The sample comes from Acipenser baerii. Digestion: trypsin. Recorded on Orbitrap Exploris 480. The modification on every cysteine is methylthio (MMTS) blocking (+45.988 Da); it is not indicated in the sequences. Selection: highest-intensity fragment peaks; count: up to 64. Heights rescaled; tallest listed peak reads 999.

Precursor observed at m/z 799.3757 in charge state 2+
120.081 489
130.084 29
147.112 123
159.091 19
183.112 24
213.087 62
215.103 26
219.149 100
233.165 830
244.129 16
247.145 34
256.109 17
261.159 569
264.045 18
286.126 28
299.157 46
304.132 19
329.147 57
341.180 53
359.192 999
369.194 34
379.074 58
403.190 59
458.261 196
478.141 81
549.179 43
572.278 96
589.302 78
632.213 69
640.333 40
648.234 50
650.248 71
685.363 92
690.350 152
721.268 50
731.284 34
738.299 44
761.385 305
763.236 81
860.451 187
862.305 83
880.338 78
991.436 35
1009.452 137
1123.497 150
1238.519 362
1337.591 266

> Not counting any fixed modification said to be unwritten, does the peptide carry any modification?
Modifications to report: none.

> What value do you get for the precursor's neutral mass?
1596.737 Da = 2 × (m/z − 1.00728).

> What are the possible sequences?
  LFVDNCVATMVPDK [secure]

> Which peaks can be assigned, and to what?
120.081 imm F | 130.084 y1-NH3 | 147.112 y1 | 213.087 int(PD) | 215.103 int(VD) | 219.149 int(FV-CO) | 233.165 a2 | 244.129 y2-H2O | 247.145 int(FV) | 261.159 b2 | 264.045 int(NC) | 304.132 int(ATM) | 329.147 int(VDN) | 341.180 y3-H2O | 359.192 y3 | 379.074 int(DNC) | 458.261 y4 | 478.141 int(VDNC) | 572.278 b5-NH3 | 589.302 b5 | 690.350 y6 | 721.268 b6-NH3 | 738.299 b6 | 761.385 y7 | 860.451 y8 | 991.436 b9-H2O | 1009.452 b9 | 1123.497 y10 | 1238.519 y11 | 1337.591 y12

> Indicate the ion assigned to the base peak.
Ion y3 is the peak at m/z 359.192: the last 3 residues (PDK), charge 1+.

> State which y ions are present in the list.
y1, y3, y4, y6, y7, y8, y10, y11 and y12.

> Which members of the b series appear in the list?
b2, b5, b6 and b9.

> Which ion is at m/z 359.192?
m/z 359.192 represents y3, namely the last 3 residues (PDK), charge 1+.